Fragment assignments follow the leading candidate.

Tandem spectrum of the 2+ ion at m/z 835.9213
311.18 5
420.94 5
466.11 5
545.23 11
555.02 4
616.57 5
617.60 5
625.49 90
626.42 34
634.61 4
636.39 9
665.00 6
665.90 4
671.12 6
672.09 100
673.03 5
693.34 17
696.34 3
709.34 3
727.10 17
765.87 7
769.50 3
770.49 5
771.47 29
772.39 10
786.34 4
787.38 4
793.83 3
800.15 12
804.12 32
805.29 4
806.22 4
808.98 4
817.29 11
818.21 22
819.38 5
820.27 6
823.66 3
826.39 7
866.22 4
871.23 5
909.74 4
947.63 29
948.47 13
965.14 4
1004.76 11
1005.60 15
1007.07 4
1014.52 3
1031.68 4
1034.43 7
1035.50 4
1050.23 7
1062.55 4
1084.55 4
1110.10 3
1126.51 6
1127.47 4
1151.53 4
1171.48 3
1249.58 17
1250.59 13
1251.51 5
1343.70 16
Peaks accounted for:
545.23 y5
800.15 y8
947.63 y9
1084.55 y10
871.23 b8
1126.51 b11
696.34 a7
948.47 y9 iso1
1127.47 b11 iso1
Ranked matches:
#1 GM[Oxidation]IVAVHM[Oxidation]AAIPGTDR, 90%
Chemical formula: C70H119N21O22S2 | Monoisotopic mass: 1669.8280 Da | Explained intensity: 13% | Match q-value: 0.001 | Protein match: Galactose oxidase-like Early set domain-containing protein (CHLRE_17g732350v5, A0A2K3CR29)

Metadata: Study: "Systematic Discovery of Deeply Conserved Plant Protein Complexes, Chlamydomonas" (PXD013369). Source organism: Chlamydomonas reinhardtii. Experimental condition: run type: fraction series; strain: UTEX 2337 (cell wall-less); material: whole cells; extract: nuclear extract (CelLytic PN kit); method: size exclusion fractionation (BioSep-SEC-s4000), Orbitrap Fusion; fraction: 14. The digestion used trypsin. Fragment tolerance: 0.5 m/z.